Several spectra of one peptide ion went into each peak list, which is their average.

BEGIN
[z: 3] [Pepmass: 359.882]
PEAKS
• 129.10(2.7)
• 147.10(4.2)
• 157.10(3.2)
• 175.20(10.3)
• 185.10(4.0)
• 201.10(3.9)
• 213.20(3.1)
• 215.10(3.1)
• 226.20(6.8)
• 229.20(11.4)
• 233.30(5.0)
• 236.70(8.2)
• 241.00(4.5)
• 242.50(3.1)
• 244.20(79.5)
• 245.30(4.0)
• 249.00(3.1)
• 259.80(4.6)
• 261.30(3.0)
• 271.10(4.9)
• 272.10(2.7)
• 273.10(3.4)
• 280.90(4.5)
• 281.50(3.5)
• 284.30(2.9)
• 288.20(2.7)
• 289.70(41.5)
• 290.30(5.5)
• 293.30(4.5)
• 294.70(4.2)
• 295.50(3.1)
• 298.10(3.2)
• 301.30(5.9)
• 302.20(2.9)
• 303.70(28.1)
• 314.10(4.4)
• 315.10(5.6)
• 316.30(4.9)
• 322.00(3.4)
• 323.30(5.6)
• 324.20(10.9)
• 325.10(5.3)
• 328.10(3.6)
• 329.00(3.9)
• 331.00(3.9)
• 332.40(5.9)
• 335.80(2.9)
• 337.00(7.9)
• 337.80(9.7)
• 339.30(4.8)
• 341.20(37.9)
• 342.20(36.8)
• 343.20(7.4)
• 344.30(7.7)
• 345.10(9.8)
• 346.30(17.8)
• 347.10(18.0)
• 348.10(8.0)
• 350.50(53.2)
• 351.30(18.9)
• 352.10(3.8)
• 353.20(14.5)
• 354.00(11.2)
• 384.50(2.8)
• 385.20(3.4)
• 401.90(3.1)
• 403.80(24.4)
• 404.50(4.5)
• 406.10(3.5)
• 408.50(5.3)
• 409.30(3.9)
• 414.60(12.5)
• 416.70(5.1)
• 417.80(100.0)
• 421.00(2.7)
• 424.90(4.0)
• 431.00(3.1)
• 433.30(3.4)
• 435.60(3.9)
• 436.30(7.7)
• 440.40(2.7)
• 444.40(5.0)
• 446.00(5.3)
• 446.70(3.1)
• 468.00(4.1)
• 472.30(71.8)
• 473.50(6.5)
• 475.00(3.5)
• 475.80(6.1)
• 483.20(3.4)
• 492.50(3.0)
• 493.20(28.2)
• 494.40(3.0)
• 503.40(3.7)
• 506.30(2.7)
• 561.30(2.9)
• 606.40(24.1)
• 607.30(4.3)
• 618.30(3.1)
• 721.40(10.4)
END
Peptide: IHEILLDPK, 0.95
Modifications: none
Chemical formula: C50H84N12O14
Protein match: Paired amphipathic helix protein pst3 (pst3, O74755)
Position in protein: 935-943
Order not fixed by the main ion series: I1-H2, E3-I4, L6-D7
Fragment matches:
y1+: 147.10
y2+: 244.20
y4+: 472.30
y4++: 236.70
y7++: 414.60
b4+: 493.20
b5+: 606.40
b5++: 303.70
b7++: 417.80
b4+ iso1: 494.40
b5+ iso1: 607.30

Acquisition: This one is from Schizosaccharomyces pombe. Which fragmentation method? CID. MS2 resolution: low (0.5 m/z tolerance).